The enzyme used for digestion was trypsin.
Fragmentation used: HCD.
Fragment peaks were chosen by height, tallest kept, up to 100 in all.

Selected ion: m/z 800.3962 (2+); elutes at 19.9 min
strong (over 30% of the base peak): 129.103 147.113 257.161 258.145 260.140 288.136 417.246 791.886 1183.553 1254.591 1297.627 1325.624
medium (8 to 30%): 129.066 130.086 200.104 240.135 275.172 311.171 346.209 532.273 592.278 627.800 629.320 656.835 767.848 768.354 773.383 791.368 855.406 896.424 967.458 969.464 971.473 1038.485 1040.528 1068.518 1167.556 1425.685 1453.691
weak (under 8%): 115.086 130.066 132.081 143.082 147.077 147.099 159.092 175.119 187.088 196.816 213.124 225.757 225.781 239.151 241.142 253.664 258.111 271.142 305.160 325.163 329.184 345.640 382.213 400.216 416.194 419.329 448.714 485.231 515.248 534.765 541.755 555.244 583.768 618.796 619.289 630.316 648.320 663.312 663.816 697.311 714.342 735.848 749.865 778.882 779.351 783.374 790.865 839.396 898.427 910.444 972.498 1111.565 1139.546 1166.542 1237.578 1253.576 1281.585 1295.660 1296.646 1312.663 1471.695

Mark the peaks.
147.113 -> y1 +K, 275.172 -> y2 +Q, 346.209 -> y3 +A, 417.246 -> y4 +A, 532.273 -> y5 +D, 971.473 -> y9, 1312.663 -> y12 +QGR, 656.835 -> y12^2, 288.136 -> b2 +TW, 416.194 -> b3 +Q, 629.320 -> b5 +GR, 855.406 -> b7 +PE, 969.464 -> b8 +N, 485.231 -> b8^2, 1068.518 -> b9 +V, 534.765 -> b9^2, 1183.553 -> b10 +D, 592.278 -> b10^2, 1254.591 -> b11 +A, 627.800 -> b11^2, 1325.624 -> b12 +A, 663.312 -> b12^2, 1453.691 -> b13 +Q, 129.103 -> y1-H2O, 130.086 -> y1-NH3, 257.161 -> y2-H2O, 258.145 -> y2-NH3, 329.184 -> y3-NH3, 400.216 -> y4-NH3, 515.248 -> y5-NH3, 648.320 -> y12-NH3^2, 583.768 -> b10-NH3^2, 618.796 -> b11-H2O^2, 619.289 -> b11-NH3^2, 260.140 -> a2, 1040.528 -> a9, 1297.627 -> a12, 1425.685 -> a13, 791.886 -> precursor-NH3^2, 115.086 -> int. AA-CO, 143.082 -> int. AA, 200.104 -> int. AQ, 258.111 -> int. DAA, 271.142 -> int. AAQ, 555.244 -> int. PENVD, 159.092 -> imm(W), 663.816 -> b12^2 M+1

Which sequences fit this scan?
TWQGRPENVDAAQK
Probability correct: 0.99

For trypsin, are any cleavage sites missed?
None.

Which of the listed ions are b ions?
b2, b3, b5, b7, b8, b9, b10, b11, b12 and b13.